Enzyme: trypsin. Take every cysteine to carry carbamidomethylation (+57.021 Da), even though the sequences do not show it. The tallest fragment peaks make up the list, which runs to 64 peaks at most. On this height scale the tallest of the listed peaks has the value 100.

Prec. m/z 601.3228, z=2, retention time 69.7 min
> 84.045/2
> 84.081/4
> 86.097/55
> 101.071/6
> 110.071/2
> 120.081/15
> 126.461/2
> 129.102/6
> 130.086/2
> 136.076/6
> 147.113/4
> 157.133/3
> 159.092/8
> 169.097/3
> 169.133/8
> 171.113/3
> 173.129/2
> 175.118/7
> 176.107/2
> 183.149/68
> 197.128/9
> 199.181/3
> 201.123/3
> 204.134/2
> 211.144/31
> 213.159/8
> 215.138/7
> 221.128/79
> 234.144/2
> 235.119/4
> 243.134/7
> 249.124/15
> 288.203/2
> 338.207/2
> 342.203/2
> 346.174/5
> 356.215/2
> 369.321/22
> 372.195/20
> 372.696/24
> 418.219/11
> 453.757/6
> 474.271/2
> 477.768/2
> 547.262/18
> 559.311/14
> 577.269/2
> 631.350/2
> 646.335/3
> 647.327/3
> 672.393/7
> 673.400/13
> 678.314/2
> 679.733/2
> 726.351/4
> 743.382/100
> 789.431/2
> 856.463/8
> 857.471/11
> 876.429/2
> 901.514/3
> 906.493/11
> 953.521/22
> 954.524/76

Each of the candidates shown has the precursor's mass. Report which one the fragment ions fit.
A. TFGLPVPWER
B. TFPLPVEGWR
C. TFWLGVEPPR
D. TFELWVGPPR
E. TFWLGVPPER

B, i.e. TFPLPVEGWR.

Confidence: high, 99%
Fragment matches: 743.382 y(6)+ | 221.128 a(2)+ | 183.149 internal PL-CO | 86.097 Imm-L/I | 211.144 internal PL | 953.521 y(8)+ | 372.195 y(6)++ | 547.262 y(4)+ | 249.124 b(2)+ | 120.081 Imm-F | 418.219 y(3)+ | 197.128 internal PV | 856.463 y(7)+ | 169.133 internal PV-CO | 159.092 Imm-W | 175.118 y(1)+ | 346.174 b(3)+ | 726.351 y(6)-NH3+ | 646.335 y(5)+ | 84.045 Imm-E-H2O